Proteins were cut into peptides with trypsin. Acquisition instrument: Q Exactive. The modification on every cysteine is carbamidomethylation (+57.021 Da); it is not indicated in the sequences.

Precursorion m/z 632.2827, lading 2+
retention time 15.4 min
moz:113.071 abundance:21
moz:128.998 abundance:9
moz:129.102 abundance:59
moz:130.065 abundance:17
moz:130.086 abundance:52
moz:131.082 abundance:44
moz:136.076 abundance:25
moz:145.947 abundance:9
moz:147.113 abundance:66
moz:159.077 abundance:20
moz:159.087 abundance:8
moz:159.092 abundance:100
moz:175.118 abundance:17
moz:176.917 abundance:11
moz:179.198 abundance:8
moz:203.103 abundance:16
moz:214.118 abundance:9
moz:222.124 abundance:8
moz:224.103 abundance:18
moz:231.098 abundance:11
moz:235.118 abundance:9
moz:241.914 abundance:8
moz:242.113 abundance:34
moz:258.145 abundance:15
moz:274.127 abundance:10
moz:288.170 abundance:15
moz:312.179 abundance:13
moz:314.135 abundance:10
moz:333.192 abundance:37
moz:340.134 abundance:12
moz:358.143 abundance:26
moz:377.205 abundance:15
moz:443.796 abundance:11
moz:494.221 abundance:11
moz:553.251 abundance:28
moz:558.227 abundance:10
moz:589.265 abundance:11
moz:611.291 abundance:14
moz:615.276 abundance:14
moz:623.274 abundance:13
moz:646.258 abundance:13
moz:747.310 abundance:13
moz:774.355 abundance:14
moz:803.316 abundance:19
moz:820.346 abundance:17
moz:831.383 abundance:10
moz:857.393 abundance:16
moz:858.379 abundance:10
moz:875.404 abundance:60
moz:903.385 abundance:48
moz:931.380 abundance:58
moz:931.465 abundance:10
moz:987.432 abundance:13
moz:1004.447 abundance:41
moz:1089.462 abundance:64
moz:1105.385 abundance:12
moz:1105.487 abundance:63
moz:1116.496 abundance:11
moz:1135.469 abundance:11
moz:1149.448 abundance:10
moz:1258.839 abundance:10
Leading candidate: none found